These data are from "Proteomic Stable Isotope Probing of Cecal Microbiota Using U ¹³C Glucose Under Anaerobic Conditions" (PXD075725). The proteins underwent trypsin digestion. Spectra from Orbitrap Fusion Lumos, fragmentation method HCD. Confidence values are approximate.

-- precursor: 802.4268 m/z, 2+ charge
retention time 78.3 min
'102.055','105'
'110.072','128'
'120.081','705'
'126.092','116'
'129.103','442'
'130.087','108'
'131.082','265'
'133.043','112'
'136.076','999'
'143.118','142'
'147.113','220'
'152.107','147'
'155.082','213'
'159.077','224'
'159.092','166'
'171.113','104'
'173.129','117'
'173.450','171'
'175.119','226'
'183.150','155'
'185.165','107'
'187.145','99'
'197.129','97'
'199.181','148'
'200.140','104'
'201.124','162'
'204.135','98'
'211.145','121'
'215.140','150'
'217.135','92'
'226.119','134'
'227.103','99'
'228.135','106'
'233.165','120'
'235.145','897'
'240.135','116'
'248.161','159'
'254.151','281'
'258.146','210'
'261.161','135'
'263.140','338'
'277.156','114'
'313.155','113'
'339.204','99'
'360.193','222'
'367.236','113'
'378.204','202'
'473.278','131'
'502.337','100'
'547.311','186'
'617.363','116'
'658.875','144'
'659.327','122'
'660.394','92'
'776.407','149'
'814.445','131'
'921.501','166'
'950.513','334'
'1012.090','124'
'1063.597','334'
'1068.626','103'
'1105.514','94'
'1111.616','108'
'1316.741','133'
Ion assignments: 120.08 [imm F], 950.51 [y7+], 1063.60 [y8+], 254.15 [int(PGV)], 131.08 [a2+], 175.12 [y1+], 159.08 [b2+], 159.09 [imm W], 658.88 [y11++], 1316.74 [y11+], 617.36 [y5+], 367.24 [int(PGVL)], 102.06 [imm E], 502.34 [y4+]
Interpretation: SAEPGVLFWDTIIR
Match confidence: 0.50
Other contenders: SAEPGVLFWDTILR (prob. 0.50)
The I/L forms fit the peaks equally well.
Precursor neutral mass: 1602.839 Da